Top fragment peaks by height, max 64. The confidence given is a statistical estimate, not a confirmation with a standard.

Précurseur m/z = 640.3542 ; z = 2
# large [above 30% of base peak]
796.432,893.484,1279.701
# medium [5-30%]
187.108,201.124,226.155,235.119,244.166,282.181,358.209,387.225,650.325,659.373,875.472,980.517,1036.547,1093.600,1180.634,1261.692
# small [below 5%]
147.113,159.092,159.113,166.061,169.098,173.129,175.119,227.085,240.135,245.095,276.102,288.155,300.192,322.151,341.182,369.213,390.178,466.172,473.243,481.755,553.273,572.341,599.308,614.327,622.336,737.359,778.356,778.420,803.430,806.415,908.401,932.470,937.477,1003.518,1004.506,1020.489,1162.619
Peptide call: VSLSPHSTLNPK
Confidence in the match: 0.99
Modifications: none
Monoisotopic mass: 1278.6932 Da
Mass error: +0.5 ppm
Explained intensity: 87%
Bond coverage: 10 of 11
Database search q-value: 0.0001
Protein match: NAC-alpha domain-containing protein 1 (Nacad, Q5SWP3)
Position in protein: 1213-1224
Organism: Mus musculus
Residues the ladder does not order: T8-L9
Interpreted peaks:
y1 +K: 147.113
y2 +P: 244.166
y3 +N: 358.209
y5 +TL: 572.341
y6 +S: 659.373
y7 +H: 796.432
y8 +P: 893.484
y9 +S: 980.517
y10 +L: 1093.600
y11 +S: 1180.634
b2 +VS: 187.108
b3 +L: 300.192
b4 +S: 387.225
b10: 1036.547
y2-H2O: 226.155
y3-NH3: 341.182
y7-H2O: 778.420
y8-H2O: 875.472
y9-H2O 2+: 481.755
y11-H2O: 1162.619
b2-H2O: 169.098
b3-H2O: 282.181
b4-H2O: 369.213
a2: 159.113
precursor: 1279.701
int. SL-CO: 173.129
int. SL: 201.124
int. PH: 235.119
int. SLS: 288.155
int. SPH: 322.151
int. PHSTLN: 650.325

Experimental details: The sample comes from Mus musculus. Experimental condition: material: RNA pull-down eluate from differentiated neuronal cell lysate; extract: desthiobiotinylated RNA affinity purification. The peptides come from proteins digested with trypsin. Data were collected on Q Exactive HF. Fragment peaks have been charge-reduced to 1+ wherever their charge could be determined.